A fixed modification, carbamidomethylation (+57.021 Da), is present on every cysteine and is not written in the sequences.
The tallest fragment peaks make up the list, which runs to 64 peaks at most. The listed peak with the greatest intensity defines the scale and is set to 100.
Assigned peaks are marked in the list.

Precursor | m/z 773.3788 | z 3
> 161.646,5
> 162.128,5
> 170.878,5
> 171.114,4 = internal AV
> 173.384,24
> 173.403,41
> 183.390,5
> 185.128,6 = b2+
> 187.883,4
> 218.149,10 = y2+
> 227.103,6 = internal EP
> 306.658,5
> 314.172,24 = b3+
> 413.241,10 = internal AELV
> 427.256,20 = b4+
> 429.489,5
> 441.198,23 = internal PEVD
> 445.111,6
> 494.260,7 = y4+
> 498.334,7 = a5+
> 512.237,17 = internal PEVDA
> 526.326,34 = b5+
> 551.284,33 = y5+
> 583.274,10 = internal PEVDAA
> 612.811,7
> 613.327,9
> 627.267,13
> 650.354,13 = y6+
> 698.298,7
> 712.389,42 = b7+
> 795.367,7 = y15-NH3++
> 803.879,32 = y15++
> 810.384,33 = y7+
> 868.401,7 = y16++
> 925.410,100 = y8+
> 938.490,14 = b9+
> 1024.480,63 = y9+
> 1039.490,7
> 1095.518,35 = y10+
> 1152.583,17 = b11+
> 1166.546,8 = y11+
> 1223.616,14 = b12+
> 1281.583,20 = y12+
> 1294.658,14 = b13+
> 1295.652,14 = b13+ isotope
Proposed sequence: IAELVGEPEVDAAVDCVGFEAK (confidence 0.99)
Mods: only the fixed ones; Chemical formula: C101H160N24O36S; Calculated monoisotopic mass: 2317.1148 Da; Precursor error: -0.1 ppm; Matched intensity: 81%; Cleavages seen: 17 of 21; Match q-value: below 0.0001; Taxon: Ferrimicrobium acidiphilum; Measured neutral mass: 2317.115 Da; Specificity: one end was not made by the enzyme

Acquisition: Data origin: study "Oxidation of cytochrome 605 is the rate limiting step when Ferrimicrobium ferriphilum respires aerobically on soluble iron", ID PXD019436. Biological source: Ferrimicrobium acidiphilum DSM 19497. Digestion of the proteins employed trypsin. Tandem mass spectra were obtained on Orbitrap Fusion by means of HCD fragmentation.